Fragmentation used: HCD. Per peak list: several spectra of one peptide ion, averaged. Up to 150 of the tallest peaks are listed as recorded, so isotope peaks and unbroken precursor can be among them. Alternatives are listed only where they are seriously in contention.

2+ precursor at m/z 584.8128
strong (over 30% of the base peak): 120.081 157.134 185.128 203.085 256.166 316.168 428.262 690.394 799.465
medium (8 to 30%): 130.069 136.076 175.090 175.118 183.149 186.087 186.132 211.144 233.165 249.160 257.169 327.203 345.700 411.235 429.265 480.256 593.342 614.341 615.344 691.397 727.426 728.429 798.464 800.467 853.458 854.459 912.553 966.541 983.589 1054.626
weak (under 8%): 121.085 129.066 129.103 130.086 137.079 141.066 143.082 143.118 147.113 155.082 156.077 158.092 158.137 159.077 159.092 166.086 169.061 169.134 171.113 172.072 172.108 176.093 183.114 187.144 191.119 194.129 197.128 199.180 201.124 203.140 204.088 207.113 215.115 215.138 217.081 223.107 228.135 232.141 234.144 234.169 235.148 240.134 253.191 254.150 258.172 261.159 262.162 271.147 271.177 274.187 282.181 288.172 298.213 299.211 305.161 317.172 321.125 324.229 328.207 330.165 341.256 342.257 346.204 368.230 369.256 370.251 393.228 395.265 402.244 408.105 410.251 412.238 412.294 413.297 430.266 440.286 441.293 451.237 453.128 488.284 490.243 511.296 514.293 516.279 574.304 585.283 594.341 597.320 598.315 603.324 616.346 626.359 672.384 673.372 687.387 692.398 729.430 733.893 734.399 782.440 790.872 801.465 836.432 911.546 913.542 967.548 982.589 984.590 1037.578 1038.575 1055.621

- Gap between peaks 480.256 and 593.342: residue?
  Delta = 113.086; match: leucine or isoleucine (L/I) (residue mass 113.084).

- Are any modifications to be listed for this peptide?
  None.

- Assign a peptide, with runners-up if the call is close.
  MALYPLSAFR, almost certain, 99%

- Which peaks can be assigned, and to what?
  [(175.118, "y1"), (393.228, "y3"), (480.256, "y4"), (593.342, "y5"), (690.394, "y6"), (345.700, "y6^2"), (853.458, "y7"), (966.541, "y8"), (1037.578, "y9"), (203.085, "b2"), (316.168, "b3"), (158.092, "y1-NH3"), (305.161, "y2-NH3"), (672.384, "y6-H2O"), (673.372, "y6-NH3"), (836.432, "y7-NH3"), (175.090, "a2"), (288.172, "a3"), (516.279, "int. PLSAF"), (120.081, "F immonium"), (136.076, "Y immonium"), (121.085, "F immonium iso1"), (137.079, "Y immonium iso1"), (176.093, "a2 iso1"), (204.088, "b2 iso1"), (317.172, "b3 iso1"), (346.204, "y6^2 iso1"), (594.341, "y5 iso1"), (691.397, "y6 iso1"), (692.398, "y6 iso2"), (854.459, "y7 iso1"), (967.548, "y8 iso1"), (1038.575, "y9 iso1")]

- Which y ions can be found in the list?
  y1, y3, y4, y5, y6, y7, y8 and y9.